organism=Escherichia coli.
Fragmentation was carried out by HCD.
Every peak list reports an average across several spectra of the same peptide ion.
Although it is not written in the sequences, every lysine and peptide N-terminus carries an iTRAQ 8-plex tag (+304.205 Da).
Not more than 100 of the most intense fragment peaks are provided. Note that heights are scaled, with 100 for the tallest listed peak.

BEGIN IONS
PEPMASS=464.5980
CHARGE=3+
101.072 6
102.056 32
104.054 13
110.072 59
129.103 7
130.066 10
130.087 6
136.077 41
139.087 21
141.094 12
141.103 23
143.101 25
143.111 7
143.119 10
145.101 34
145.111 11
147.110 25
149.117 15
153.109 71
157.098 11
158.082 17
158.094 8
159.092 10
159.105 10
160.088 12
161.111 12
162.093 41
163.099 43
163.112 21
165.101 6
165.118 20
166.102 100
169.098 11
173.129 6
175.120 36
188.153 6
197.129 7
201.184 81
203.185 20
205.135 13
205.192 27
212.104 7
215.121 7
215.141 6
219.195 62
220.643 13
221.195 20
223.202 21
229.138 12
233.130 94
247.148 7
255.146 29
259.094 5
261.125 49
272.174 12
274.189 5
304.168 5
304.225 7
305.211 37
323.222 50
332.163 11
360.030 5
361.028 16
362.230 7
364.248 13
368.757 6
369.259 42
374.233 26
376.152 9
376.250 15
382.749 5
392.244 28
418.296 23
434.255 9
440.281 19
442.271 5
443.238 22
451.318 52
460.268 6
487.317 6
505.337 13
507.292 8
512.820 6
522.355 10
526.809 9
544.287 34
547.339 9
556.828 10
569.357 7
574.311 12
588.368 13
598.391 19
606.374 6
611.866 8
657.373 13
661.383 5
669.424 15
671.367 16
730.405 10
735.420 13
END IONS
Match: SLTELTGNPR
Certainty: very likely
Runners-up: none found
Matched intensity: 16%
Bond coverage: 8 of 9
Order not shown by the fragments: G7-N8
Interpreted peaks: 305.211 = intact tag, 175.120 = y1, 544.287 = y5, 102.056 = imm E, 255.146 = y2-NH3, 392.244 = b1, 443.238 = y4, 364.248 = a1, 588.368 = b3-H2O, 735.420 = b4, 505.337 = b2, 657.373 = y6, 272.174 = y2, 158.094 = y1-NH3, 487.317 = b2-H2O, 606.374 = b3